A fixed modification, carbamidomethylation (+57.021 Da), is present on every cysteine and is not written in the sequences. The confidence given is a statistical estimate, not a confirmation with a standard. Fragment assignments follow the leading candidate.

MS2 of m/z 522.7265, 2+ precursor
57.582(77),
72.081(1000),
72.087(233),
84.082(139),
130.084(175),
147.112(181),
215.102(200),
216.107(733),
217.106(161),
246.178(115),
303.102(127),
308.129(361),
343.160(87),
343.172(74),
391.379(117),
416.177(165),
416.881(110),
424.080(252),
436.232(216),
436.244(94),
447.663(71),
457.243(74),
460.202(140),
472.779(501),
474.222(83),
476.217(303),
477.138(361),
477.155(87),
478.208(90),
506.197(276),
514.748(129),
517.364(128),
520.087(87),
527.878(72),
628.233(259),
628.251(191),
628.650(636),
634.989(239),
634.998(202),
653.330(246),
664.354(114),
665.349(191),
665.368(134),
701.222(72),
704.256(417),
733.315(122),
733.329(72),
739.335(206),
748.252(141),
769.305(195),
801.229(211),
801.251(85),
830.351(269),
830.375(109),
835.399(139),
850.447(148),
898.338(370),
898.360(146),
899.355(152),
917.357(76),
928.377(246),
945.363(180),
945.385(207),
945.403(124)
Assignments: y1 at 147.11, y7 at 830.35, y8 at 945.39, b2 at 215.10, b4 at 343.16, b8 at 898.34, y1-NH3 at 130.08, imm(V) at 72.08
Sequences that fit:
1) VDGALCMEK with a sodium ion in place of a proton (+21.982 Da); the site is not settled (doubtful)
Neutral mass: 1043.438 Da

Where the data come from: The sample material stems from Homo sapiens. Sample details: run type: pooled QC; method: iterative MS/MS, 8 µl injection, HSA/immunoglobulin depleted. Protease: trypsin. Ion dissociation was performed by CID.